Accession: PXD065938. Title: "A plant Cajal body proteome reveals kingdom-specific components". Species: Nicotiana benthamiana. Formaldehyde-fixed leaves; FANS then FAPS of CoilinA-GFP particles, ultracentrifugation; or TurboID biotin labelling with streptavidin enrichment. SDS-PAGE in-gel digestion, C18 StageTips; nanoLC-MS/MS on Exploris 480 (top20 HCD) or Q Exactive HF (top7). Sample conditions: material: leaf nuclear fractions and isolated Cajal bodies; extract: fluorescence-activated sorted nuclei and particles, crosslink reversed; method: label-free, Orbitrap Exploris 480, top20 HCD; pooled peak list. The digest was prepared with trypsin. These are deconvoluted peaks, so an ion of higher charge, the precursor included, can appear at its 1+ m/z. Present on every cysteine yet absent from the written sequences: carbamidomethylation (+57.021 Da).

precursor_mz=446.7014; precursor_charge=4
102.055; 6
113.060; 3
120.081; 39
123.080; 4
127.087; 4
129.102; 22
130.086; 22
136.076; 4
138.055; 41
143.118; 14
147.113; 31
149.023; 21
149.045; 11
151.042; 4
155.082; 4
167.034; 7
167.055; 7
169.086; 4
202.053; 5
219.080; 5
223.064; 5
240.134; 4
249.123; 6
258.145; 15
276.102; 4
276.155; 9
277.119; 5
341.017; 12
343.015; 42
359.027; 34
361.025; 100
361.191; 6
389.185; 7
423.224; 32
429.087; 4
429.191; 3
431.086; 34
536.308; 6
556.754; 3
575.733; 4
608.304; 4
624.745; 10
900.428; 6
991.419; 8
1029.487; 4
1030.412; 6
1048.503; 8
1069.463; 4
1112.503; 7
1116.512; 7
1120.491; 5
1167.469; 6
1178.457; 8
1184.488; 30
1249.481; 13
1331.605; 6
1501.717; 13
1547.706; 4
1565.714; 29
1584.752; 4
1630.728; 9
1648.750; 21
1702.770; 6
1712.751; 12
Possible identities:
* AM[Oxidation]GIMNSFINDIFEK + a potassium ion in place of a proton (+37.956 Da) (site open) - 90%
Fragment annotation:
102.055 → immonium E
120.081 → immonium F
129.102 → y1-H2O
130.086 → y1-NH3
147.113 → y1
155.082 → b2-CH4SO
219.080 → b2
258.145 → y2-H2O
276.102 → b3
276.155 → y2
361.191 → a4
389.185 → b4
423.224 → y3
536.308 → y4
1184.488 → b11-CH4SO
1547.706 → y13-H2O
1565.714 → y13
1648.750 → y14-CH4SO
1712.751 → y14